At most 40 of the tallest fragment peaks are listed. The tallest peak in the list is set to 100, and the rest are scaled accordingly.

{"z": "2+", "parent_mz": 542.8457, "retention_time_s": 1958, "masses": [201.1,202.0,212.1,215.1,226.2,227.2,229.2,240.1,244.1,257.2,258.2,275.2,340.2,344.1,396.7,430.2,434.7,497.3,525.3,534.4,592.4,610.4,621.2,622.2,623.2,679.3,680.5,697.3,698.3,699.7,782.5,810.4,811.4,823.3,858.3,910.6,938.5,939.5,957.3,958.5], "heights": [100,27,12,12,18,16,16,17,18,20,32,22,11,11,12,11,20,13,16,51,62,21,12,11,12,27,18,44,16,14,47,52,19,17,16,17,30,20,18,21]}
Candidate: RLIGGLSLQK
Confidence: 99%
Elemental formula: C48H89N15O13
Monoisotopic mass: 1083.6764 Da
Mass error: +0.4 ppm
Explained intensity: 36%
Cleavages seen: 5 of 9
Protein: Farnesyl diphosphate synthase (ispA, P54383)
Residues: 272-281
Stretches of unproven order: R1-G5
Explained peaks:
m/z 257.2: y2-H2O+
m/z 275.2: y2+
m/z 497.3: b5+
m/z 592.4: b6-H2O+
m/z 610.4: b6+
m/z 679.3: b7-H2O+
m/z 697.3: b7+
m/z 698.3: b7+ M+1
m/z 810.4: b8+
m/z 811.4: b8+ M+1
m/z 938.5: b9+
m/z 939.5: b9+ M+1

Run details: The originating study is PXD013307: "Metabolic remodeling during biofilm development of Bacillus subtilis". The biological material was derived from Bacillus subtilis subsp. subtilis NCIB 3610 = ATCC 6051 = DSM 10. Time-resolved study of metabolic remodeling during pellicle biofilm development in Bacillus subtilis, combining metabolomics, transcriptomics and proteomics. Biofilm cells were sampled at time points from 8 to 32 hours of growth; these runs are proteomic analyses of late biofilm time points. The peptides come from proteins digested with trypsin. Ion dissociation was performed by HCD. Expect fragment mass errors of up to 0.5 m/z.